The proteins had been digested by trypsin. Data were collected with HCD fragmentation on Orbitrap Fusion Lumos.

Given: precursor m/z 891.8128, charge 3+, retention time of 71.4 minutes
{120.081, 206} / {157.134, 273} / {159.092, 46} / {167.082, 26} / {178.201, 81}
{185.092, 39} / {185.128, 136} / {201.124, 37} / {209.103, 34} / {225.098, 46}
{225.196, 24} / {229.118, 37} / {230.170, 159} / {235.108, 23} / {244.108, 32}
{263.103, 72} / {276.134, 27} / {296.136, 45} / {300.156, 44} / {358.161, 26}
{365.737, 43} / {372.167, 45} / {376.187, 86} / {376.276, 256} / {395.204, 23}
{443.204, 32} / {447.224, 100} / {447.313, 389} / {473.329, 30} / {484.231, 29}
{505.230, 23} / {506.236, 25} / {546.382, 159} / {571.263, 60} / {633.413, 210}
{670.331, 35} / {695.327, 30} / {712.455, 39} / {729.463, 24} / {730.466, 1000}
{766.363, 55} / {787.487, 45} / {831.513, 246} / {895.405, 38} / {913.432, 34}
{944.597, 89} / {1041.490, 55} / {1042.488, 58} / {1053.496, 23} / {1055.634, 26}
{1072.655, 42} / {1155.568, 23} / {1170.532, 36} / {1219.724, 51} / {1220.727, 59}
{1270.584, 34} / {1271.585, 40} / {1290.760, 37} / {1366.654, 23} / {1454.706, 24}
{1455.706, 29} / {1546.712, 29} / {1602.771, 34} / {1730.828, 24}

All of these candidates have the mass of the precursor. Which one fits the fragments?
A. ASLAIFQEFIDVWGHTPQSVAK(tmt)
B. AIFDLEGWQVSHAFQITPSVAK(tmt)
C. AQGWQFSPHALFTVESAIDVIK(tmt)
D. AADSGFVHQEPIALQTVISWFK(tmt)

B, that is, AIFDLEGWQVSHAFQITPSVAK(tmt).

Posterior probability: 0.99
Fragment annotation: [(120.081, "imm F"), (157.134, "a2"), (159.092, "imm W"), (167.082, "int(PS-H2O)"), (185.092, "int(PS)"), (185.128, "b2"), (201.124, "int(DL-CO)"), (209.103, "int(HA)"), (225.098, "int(SH)"), (229.118, "int(DL)"), (230.170, "tag ion"), (235.108, "int(FD-CO)"), (244.108, "int(GW)"), (263.103, "int(FD)"), (276.134, "int(FQ)"), (296.136, "int(SHA)"), (300.156, "int(LEG)"), (358.161, "int(DLE)"), (365.737, "y5^2"), (372.167, "int(GWQ)"), (376.187, "int(IFD)"), (376.276, "y1"), (395.204, "int(VSHA)"), (443.204, "int(SHAF)"), (447.224, "b4"), (447.313, "y2"), (484.231, "int(HAFQ)"), (505.230, "int(FDLE)"), (546.382, "y3"), (633.413, "y4"), (712.455, "y5-H2O"), (730.466, "y5"), (831.513, "y6"), (944.597, "y7"), (1055.634, "y8-NH3"), (1072.655, "y8"), (1219.724, "y9"), (1220.727, "y9+i"), (1290.760, "y10"), (1366.654, "b12-NH3"), (1454.706, "b13"), (1455.706, "b13+i")]